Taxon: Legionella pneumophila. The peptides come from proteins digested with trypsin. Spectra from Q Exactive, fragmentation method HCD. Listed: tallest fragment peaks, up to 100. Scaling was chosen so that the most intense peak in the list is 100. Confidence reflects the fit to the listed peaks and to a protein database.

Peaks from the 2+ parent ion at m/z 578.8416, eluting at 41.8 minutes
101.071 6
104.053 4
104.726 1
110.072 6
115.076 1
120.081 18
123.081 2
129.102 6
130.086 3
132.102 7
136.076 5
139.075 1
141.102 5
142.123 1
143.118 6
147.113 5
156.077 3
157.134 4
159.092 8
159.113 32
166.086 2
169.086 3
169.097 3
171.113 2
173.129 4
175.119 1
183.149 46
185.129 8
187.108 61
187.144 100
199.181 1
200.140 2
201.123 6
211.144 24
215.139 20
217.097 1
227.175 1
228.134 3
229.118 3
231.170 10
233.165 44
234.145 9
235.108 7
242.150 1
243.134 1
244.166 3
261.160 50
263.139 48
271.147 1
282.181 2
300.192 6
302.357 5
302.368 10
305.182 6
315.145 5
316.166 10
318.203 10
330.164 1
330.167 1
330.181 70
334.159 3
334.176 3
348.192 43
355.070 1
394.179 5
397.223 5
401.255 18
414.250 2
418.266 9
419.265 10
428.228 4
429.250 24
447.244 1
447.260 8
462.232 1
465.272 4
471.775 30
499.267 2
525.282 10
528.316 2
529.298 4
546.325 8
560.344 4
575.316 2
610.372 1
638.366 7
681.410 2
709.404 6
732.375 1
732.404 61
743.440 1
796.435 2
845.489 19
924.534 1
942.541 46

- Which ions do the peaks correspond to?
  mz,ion
101.071,imm. Q
129.102,y1-H2O
130.086,y1-NH3
147.113,y1
159.092,imm. W
187.144,a2
215.139,b2
234.145,y2
305.182,y3
397.223,int PLW
418.266,y4
428.228,int LWQ
471.775,y8²⁺
499.267,int WQLA
525.282,int PLWQ
528.316,y9²⁺
529.298,y5-NH3
546.325,y5
638.366,int PLWQL
709.404,int PLWQLA
732.404,y6
845.489,y7
924.534,y8-H2O
942.541,y8

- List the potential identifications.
  1. TLPLWQLASK | high, 99%

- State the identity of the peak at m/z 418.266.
  m/z 418.266 is y4: the last 4 residues (LASK), charge 1+.

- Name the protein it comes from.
  Mechanosensitive ion channel (JBJ86_03065, A0AAN5SZU3), residues 153 to 162 (not unique: other genes encoding it, 1).

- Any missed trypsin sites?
  Zero missed sites.